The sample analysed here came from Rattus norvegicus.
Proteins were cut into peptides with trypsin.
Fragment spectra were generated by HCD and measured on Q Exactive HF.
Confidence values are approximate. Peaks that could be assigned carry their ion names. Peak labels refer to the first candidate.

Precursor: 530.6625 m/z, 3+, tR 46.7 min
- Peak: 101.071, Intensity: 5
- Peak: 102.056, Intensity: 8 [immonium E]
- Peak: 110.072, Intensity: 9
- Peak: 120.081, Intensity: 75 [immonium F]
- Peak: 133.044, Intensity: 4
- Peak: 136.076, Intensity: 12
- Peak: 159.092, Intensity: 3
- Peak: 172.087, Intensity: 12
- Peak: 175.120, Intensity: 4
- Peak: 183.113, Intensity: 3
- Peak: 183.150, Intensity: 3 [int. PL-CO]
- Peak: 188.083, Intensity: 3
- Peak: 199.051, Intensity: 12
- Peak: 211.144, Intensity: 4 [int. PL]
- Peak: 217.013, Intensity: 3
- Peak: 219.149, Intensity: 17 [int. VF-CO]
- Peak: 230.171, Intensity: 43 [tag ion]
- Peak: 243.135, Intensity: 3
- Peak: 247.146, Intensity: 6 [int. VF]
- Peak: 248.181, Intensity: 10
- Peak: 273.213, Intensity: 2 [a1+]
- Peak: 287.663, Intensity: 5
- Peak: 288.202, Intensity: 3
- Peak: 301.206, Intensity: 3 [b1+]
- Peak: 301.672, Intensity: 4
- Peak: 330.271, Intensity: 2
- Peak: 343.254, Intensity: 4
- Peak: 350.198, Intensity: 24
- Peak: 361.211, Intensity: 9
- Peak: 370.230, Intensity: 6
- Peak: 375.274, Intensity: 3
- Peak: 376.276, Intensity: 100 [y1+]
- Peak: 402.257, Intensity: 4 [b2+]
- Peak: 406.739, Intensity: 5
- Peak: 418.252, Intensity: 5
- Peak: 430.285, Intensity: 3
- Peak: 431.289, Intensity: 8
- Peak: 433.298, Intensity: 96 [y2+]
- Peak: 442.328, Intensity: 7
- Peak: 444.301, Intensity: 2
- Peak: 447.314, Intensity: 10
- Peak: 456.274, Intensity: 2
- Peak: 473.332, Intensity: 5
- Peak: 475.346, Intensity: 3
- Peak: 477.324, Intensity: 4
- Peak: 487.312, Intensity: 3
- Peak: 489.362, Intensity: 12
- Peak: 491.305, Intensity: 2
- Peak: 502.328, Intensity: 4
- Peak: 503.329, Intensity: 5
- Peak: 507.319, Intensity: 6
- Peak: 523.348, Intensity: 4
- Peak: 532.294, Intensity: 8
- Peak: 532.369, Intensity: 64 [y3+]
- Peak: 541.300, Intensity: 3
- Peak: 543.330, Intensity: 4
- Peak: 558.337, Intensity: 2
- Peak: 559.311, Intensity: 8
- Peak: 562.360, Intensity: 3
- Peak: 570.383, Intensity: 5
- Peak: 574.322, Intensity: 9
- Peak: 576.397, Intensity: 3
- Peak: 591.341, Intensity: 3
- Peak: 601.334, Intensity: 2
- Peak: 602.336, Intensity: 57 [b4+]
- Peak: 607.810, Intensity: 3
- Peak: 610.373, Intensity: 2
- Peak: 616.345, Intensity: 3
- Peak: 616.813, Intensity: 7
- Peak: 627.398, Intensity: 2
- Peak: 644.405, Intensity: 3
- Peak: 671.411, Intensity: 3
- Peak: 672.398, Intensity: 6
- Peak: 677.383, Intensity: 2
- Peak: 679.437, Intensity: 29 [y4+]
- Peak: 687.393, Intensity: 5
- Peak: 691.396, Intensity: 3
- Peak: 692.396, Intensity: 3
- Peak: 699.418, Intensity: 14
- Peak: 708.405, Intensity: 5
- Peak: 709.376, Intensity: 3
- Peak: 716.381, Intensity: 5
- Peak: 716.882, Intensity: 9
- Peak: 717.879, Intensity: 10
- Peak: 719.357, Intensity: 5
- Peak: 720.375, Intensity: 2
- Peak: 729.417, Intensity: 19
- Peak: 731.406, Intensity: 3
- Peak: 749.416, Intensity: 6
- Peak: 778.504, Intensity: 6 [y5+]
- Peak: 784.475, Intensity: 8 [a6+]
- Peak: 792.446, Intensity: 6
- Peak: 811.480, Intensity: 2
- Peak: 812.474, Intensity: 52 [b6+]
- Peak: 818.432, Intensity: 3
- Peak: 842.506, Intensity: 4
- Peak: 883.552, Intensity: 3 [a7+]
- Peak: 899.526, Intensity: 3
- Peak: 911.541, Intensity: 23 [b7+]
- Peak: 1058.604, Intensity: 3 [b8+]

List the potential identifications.
[TMT6plex]-ATEAPLVFVGK[TMT6plex]
Confidence: near certain
Not ruled out: none

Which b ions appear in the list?
b1, b2, b4, b6, b7 and b8.